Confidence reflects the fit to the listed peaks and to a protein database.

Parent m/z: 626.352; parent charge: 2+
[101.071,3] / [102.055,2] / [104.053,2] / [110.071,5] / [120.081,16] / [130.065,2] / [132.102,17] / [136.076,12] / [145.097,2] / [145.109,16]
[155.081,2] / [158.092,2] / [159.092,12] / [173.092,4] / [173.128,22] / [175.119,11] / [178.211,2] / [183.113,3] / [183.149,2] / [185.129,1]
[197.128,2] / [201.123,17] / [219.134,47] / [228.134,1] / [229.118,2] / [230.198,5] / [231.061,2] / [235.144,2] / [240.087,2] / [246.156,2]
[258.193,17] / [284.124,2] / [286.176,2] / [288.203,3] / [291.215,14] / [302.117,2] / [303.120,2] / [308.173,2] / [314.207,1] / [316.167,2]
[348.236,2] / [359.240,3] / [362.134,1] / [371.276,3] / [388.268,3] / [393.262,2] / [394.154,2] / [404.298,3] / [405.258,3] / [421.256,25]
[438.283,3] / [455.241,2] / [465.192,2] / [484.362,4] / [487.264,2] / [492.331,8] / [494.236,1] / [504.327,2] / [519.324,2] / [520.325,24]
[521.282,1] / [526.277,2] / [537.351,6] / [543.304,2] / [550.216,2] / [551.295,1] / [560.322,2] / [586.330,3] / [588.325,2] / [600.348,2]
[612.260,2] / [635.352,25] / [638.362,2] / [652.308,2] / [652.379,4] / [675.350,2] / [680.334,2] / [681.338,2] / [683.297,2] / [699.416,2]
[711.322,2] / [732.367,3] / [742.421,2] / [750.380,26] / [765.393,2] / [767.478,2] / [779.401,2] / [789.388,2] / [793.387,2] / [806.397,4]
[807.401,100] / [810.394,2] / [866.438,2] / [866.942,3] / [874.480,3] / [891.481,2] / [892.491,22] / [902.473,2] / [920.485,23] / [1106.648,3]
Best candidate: [+144.1021]-IYVDDGLISL
Estimated confidence: confident, 99%
Molecular formula: C55[13C]3H94N11[15N]O18 | Calculated monoisotopic mass: 1250.6880 Da | Explained intensity: 62% | Bond coverage: 9 of 9 | From protein: Pyruvate kinase PKM (Pkm, P52480) | Residues: 174-183 | Cleavage: one end was not made by the enzyme
Interpreted peaks: 132.102 = y1, 219.134 = y2, 258.193 = b1, 421.256 = b2, 520.325 = b3, 635.352 = b4, 750.380 = b5, 807.401 = b6, 920.485 = b7, 201.123 = y2-H2O, 314.207 = y3-H2O, 789.388 = b6-H2O, 902.473 = b7-H2O, 230.198 = a1, 393.262 = a2, 492.331 = a3, 779.401 = a6, 892.491 = a7, 231.061 = internal DD, 136.076 = Y immonium, 145.109 = whole tag

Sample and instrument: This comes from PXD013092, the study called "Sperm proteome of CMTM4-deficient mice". The sample analysed here came from Mus musculus. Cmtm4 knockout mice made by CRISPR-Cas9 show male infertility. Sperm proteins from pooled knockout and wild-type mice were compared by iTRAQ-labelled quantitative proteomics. enzyme=trypsin. For these measurements the instrument was Q Exactive.